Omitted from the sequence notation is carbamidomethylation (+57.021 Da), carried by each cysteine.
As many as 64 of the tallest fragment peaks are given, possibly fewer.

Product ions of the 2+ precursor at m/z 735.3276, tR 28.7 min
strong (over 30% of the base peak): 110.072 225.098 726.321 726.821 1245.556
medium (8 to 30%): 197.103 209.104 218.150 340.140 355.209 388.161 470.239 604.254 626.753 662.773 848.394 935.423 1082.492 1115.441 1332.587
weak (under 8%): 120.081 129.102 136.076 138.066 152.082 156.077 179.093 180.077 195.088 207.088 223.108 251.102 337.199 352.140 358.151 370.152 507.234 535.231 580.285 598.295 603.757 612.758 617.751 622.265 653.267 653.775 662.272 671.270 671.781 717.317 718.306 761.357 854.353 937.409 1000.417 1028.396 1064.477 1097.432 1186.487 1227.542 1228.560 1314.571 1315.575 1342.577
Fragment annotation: 218.150: y2, 355.209: y3, 470.239: y4, 598.295: y5, 761.357: y6, 848.394: y7, 935.423: y8, 1082.492: y9, 1245.556: y10, 1332.587: y11, 225.098: b2, 388.161: b3, 535.231: b4, 622.265: b5, 1000.417: b8, 1115.441: b9, 626.753: b10²⁺, 662.272: b11²⁺, 129.102: y1-H2O, 337.199: y3-H2O, 580.285: y5-H2O, 1064.477: y9-H2O, 1227.542: y10-H2O, 1314.571: y11-H2O, 207.088: b2-H2O, 370.152: b3-H2O, 604.254: b5-H2O, 854.353: b7-H2O, 1097.432: b9-H2O, 617.751: b10-H2O²⁺, 653.267: b11-H2O²⁺, 197.103: a2, 507.234: a4, 726.321: prec-H2O²⁺, 209.104: internal-HA, 223.108: internal-SY-CO, 251.102: internal-SY, 110.072: immonium H, 120.081: immonium F, 136.076: immonium Y, 662.773: b11²⁺ iso1, 726.821: prec-H2O²⁺ iso1, 1315.575: y11-H2O iso1
Match: HSYFSSYQDHAK [almost certain]
Mods: none; Molecular formula: C66H88N18O21; Monoisotopic mass: 1468.6371 Da; Intensity explained: 84%; Backbone bonds with an ion: 11 of 11; Protein match: Deoxyribonuclease-2-beta (DNASE2B, Q8WZ79); Precursor neutral mass: 1468.641 Da

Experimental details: Sample: Homo sapiens. The sample was digested using trypsin. The method of fragmentation was HCD.